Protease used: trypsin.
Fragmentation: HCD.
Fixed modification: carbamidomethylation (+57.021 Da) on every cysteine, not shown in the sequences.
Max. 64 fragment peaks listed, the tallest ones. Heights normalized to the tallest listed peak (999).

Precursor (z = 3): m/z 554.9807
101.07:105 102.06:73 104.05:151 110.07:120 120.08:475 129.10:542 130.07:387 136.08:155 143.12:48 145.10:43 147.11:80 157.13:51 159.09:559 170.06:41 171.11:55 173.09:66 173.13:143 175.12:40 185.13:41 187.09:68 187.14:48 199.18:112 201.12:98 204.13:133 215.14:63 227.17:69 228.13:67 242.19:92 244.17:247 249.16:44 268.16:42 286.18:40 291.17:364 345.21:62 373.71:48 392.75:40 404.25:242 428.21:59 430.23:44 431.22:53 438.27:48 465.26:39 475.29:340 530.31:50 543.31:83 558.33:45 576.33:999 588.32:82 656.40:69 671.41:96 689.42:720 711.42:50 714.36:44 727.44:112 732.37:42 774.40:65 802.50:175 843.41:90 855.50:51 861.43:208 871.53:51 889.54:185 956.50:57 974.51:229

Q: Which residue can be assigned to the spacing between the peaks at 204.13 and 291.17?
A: Peak-to-peak difference 87.04; matches serine (S), residue mass 87.03.

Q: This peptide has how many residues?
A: Residue count: 15.

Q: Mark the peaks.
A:
  147.11 y1 +K
  204.13 y2 +G
  291.17 y3 +S
  404.25 y4 +L
  475.29 y5 +A
  576.33 y6 +T
  689.42 y7 +L
  345.21 y7^2+
  802.50 y8 +L
  889.54 y9 +S
  242.19 b2 +LK
  588.32 b5 +QSM
  774.40 b6 +W
  861.43 b7 +S
  431.22 b7^2+
  974.51 b8 +L
  129.10 y1-H2O
  558.33 y6-H2O
  671.41 y7-H2O
  392.75 y8-H2O^2+
  871.53 y9-H2O
  843.41 b7-H2O
  956.50 b8-H2O
  145.10 int. TA-CO
  157.13 int. AL-CO
  173.09 int. TA
  173.13 int. SL-CO
  185.13 int. AL
  187.14 int. LT-CO
  199.18 int. LL-CO
  201.12 int. SL
  215.14 int. LT
  227.17 int. LL
  268.16 int. LTA-H2O
  286.18 int. LTA
  101.07 imm. Q
  104.05 imm. M
  159.09 imm. W

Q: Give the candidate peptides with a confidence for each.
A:
#1 LKQSMWSLLTALSGK: 99%

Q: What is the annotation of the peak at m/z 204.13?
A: That peak, m/z 204.13, is y2: the last 2 residues (GK), charge 1+.